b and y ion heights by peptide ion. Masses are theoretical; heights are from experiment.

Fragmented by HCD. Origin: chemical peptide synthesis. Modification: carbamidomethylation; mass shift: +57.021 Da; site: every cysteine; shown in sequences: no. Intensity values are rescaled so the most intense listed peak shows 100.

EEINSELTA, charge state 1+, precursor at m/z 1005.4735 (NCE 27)
191.103	6	y2
259.092	43	b2
304.187	5	y3
372.177	40	b3
433.229	3	y4
486.219	34	b4
520.261	4	y5
573.251	60	b5
634.304	7	y6
702.294	100	b6
747.388	8	y7
815.378	42	b7
916.426	30	b8

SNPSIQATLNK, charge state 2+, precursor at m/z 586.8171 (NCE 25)
147.113	1	y1
202.082	16	b2
261.156	2	y2
299.135	1	b3
337.695	1	y6²⁺
374.240	1	y3
386.167	1	b4
394.237	1	y7²⁺
437.753	1	y8²⁺
475.287	3	y4
486.280	100	y9²⁺
499.251	1	b5
543.301	1	y10²⁺
546.325	4	y5
627.310	1	b6
674.383	8	y6
698.347	1	b7
787.467	4	y7
799.394	1	b8
874.499	4	y8
912.479	1	b9
971.552	20	y9
1026.521	1	b10

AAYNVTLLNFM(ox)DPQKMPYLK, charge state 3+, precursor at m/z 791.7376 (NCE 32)
143.081	20	b2
147.113	25	y1
260.197	27	y2
306.145	23	b3
420.188	31	b4
423.260	7	y3
502.784	11	y8²⁺
519.256	32	b5
520.313	100	y4
633.815	6	y10²⁺
651.353	28	y5
707.349	14	y11²⁺
764.370	42	y12²⁺
779.448	7	y6
820.912	52	y13²⁺
846.472	7	b8
877.454	37	y14²⁺
927.978	86	y15²⁺
977.512	24	y16²⁺
1004.560	62	y8
1034.534	18	y17²⁺
1116.066	6	y18²⁺
1119.587	13	y9
1266.622	8	y10
1413.691	3	y11
1527.733	6	y12

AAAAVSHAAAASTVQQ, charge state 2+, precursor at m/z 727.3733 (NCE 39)
143.081	36	b2
147.076	74	y1
214.119	46	b3
275.135	31	y2
285.156	45	b4
340.180	6	b8²⁺
374.203	3	y3
375.698	12	b9²⁺
384.224	16	b5
411.217	12	b10²⁺
446.735	3	b11²⁺
471.256	10	b6
475.251	1	y4
492.249	3	y10²⁺
590.309	28	b14²⁺
608.315	65	b7
679.352	100	b8
750.389	83	b9
775.394	1	y8
821.426	71	b10
892.464	42	b11
979.496	7	b12
1080.543	4	b13
1179.612	1	b14
1307.670	1	b15

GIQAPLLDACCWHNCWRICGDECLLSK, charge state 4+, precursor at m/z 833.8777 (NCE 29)
147.113	11	y1
171.113	29	b2
234.145	22	y2
299.171	100	b3
347.229	9	y3
370.208	27	b4
620.344	4	y5
675.829	2	y11²⁺
749.386	9	y6
768.869	3	y12²⁺
818.672	3	y18³⁺
842.352	13	y19³⁺
848.884	5	y13²⁺
880.694	19	y20³⁺
905.905	11	y14²⁺
918.388	25	y21³⁺
956.083	11	y22³⁺
974.435	11	y15²⁺
988.434	99	y23³⁺
1012.113	29	y24³⁺
1067.474	5	y16²⁺
1147.490	7	y17²⁺
1227.505	6	y18²⁺
1263.024	9	y19²⁺
1320.537	12	y20²⁺
1377.079	6	y21²⁺

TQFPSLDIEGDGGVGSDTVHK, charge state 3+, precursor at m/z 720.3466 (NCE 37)
147.113	13	y1
230.114	100	b2
284.172	44	y2
372.188	2	y7²⁺
377.182	15	b3
383.240	6	y3
478.743	3	y10²⁺
484.288	15	y4
561.267	5	b5
599.315	6	y5
674.351	3	b6
686.347	7	y6
743.368	49	y7
789.378	5	b7
842.437	7	y8
843.402	3	y17²⁺
891.929	5	y18²⁺
899.458	7	y9
956.480	28	y10
1071.506	9	y11
1128.528	26	y12
1257.571	17	y13
1370.655	4	y14
1485.682	5	y15

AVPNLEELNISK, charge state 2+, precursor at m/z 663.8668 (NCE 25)
147.113	1	y1
171.113	3	b2
234.145	2	y2
268.166	1	b3
347.229	1	y3
461.272	1	y4
473.266	1	y8²⁺
495.293	1	b5
530.288	1	y9²⁺
574.356	1	y5
578.814	100	y10²⁺
624.335	1	b6
628.348	1	y11²⁺
703.398	2	y6
832.441	4	y7
866.462	1	b8
945.525	3	y8
1059.568	2	y9
1093.589	1	b10
1156.621	7	y10